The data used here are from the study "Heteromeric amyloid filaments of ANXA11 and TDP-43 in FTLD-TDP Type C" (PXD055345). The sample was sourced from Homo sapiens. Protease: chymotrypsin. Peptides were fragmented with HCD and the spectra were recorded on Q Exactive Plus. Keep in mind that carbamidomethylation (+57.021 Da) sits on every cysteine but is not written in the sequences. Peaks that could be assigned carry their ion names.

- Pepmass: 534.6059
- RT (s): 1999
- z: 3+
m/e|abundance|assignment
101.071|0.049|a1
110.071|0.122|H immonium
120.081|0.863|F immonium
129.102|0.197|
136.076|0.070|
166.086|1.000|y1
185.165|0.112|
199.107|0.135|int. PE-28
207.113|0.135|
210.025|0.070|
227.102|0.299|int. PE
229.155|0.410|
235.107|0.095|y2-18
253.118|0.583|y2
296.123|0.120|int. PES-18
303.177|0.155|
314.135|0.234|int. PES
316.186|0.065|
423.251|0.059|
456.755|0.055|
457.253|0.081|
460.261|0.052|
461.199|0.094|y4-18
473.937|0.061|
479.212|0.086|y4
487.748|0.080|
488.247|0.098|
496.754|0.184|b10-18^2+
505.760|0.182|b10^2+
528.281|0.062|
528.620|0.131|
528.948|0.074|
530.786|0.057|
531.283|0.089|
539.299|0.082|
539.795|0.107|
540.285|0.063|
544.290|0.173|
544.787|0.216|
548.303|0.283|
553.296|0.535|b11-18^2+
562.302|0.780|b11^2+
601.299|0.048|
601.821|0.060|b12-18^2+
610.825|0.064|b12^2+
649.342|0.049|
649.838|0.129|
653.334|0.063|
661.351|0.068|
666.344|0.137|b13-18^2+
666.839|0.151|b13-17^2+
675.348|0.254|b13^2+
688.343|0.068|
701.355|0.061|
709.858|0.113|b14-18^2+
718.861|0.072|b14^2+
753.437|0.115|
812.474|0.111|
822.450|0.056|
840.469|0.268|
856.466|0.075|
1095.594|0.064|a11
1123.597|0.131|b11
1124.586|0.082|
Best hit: QARKGGHSSTLPESF (0.90)
Monoisotopic mass: 1600.7958 Da; Mass error: +0.1 ppm; Intensity explained: 60%; Backbone bonds with an ion: 5 of 14; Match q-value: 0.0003; From protein: Ankyrin repeat and sterile alpha motif domain-containing protein 1B (ANKS1B, Q7Z6G8); Neutral mass: 1600.796 Da; Order not fixed by the main ion series: Q1-T10